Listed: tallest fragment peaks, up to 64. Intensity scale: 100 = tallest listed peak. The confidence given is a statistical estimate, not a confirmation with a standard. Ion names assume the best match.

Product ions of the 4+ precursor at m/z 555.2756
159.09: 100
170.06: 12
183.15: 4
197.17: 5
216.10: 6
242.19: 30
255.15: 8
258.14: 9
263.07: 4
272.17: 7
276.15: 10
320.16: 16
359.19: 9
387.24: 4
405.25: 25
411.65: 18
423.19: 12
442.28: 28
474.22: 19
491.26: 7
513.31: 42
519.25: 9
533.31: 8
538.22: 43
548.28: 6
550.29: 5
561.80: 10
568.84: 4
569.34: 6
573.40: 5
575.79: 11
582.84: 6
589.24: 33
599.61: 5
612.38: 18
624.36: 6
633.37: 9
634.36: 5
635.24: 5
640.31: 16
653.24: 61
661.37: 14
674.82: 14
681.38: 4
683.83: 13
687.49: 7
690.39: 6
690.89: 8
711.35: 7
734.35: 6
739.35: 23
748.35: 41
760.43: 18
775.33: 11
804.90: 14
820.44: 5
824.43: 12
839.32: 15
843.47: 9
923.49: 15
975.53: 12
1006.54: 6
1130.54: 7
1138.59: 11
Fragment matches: y2 276.15 | y3 423.19 | y4 538.22 | y5 653.24 | y6 839.32 | b2 242.19 | b3 405.25 | b10^2 582.84 | b11^2 633.37 | b12^2 690.39 | y2-H2O 258.14 | y3-CH4SO 359.19 | y4-CH4SO 474.22 | y5-CH4SO 589.24 | y5-H2O 635.24 | y6-CH4SO 775.33 | y6-NH3^2 411.65 | b3-H2O 387.24 | b11-H2O^2 624.36 | b12-H2O^2 681.38 | Imm-W 159.09 | b12^2+i 690.89
Candidate peptides: {"LKYPIEHGIITNWDDM[Oxidation]EK": "99%"}
Calculated monoisotopic mass: 2217.0776 Da; Share of listed intensity explained: 48%; Bonds covered: 9 of 17; Measured neutral mass: 2217.073 Da

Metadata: Organism of origin: Mus musculus. For digestion, trypsin was used. Instrument = Orbitrap Exploris 480; fragmentation = HCD.